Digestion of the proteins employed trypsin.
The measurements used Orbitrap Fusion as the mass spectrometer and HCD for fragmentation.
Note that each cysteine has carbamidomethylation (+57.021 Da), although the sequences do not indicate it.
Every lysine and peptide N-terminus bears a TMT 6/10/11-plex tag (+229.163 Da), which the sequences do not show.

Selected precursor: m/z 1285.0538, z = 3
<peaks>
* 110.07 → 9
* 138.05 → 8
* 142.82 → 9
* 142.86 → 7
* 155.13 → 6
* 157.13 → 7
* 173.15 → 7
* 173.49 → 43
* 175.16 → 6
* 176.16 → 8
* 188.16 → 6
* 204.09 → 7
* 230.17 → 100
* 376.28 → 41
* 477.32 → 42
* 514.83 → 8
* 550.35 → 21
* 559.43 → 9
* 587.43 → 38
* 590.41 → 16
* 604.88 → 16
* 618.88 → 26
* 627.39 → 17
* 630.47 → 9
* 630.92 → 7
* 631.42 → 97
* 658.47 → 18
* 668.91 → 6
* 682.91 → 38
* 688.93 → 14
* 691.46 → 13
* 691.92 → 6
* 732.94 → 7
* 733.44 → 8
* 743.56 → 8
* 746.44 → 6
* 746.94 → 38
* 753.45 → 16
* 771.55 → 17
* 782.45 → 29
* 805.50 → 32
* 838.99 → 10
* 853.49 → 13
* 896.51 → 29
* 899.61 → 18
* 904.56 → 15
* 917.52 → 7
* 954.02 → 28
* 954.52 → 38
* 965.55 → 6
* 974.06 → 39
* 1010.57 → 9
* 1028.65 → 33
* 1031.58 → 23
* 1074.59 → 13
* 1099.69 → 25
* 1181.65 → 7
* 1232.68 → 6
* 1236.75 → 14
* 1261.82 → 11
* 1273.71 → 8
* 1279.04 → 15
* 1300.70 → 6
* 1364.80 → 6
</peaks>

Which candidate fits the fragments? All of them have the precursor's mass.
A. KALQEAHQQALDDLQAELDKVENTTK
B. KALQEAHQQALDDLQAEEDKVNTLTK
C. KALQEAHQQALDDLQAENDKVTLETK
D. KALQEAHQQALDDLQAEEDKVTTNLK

B (KALQEAHQQALDDLQAEEDKVNTLTK).

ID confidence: very strong
Peak labels: 110.07 imm H, 230.17 tag ion, 376.28 y1, 477.32 y2, 514.83 b5^2+, 550.35 b6^2+, 559.43 a1, 587.43 b1, 590.41 y3, 618.88 b7^2+, 630.47 a2, 631.42 y7^2+, 658.47 b2, 682.91 b8^2+, 688.93 y8^2+, 691.46 y4, 743.56 a3, 746.94 b9^2+, 753.45 y9^2+, 771.55 b3, 782.45 b10^2+, 805.50 y5, 838.99 b11^2+, 853.49 y11^2+, 896.51 b12^2+, 899.61 b4, 904.56 y6, 917.52 y12^2+, 954.02 b13^2+, 954.52 b13^2+ isotope, 965.55 y13-NH3^2+, 974.06 y13^2+, 1010.57 b14^2+, 1028.65 b5, 1031.58 y14^2+, 1074.59 b15^2+, 1099.69 b6, 1236.75 b7, 1261.82 y7, 1279.04 p-H2O^3+, 1300.70 y19-NH3^2+, 1364.80 b8